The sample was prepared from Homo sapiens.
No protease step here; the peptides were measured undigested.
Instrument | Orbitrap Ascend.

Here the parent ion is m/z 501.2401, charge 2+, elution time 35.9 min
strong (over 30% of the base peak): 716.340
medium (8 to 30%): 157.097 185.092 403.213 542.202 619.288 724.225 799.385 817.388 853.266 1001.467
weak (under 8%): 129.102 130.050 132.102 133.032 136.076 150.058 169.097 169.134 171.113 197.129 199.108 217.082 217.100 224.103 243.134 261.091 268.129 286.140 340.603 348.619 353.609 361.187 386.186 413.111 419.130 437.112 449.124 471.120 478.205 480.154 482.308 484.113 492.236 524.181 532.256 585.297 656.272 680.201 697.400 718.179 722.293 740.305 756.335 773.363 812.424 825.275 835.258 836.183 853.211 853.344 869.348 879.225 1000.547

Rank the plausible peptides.
SPTPSEPRM, probability 99%

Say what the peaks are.
150.058,y1+
403.213,y3+
532.256,y4+
619.288,y5+
716.340,y6+
817.388,y7+
185.092,b2+
286.140,b3+
386.186,y3-NH3+
799.385,y7-H2O+
268.129,b3-H2O+
157.097,a2+
492.236,p-H2O++
1001.467,p+
171.113,int(PT-CO)
199.108,int(PT)
217.082,int(SE)

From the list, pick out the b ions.
b2 and b3.

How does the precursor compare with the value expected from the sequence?
The calculated m/z is 501.2397, so the error is +0.9 ppm.

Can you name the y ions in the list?
y1, y3, y4, y5, y6 and y7.